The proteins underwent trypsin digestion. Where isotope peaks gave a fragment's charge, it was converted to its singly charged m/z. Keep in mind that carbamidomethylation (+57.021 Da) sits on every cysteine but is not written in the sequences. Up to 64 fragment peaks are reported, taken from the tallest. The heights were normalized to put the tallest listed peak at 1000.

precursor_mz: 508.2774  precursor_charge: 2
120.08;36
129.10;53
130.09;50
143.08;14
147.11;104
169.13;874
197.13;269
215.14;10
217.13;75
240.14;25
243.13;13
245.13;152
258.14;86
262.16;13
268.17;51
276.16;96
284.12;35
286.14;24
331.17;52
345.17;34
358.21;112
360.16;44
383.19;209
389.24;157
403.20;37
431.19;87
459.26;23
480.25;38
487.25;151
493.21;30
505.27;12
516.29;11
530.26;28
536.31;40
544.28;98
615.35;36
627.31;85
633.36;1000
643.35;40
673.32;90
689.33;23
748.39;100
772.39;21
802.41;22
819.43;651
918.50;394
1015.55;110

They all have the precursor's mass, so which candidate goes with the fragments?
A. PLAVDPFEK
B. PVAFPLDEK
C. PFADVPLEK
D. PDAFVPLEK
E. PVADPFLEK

The answer is E. A count of matched b and y ions gives 3 for A, 7 for B, 8 for C, 8 for D and 13 for E.

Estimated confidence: 0.99
Ions assigned:
633.36	y5
169.13	a2
819.43	y7
918.50	y8
197.13	b2
383.19	b4
389.24	y3
245.13	PF internal
487.25	PFLE internal
358.21	PFL internal
1015.55	precursor
147.11	y1
748.39	y6
276.16	y2
431.19	ADPF internal
258.14	y2-18
627.31	b6
217.13	PF-28 internal
129.10	y1-18
268.17	b3
130.09	y1-17
360.16	DPF internal
536.31	y4
480.25	b5
120.08	imm F
615.35	y5-18
284.12	ADP internal
286.14	VAD internal
802.41	y7-17
243.13	LE internal
215.14	LE-28 internal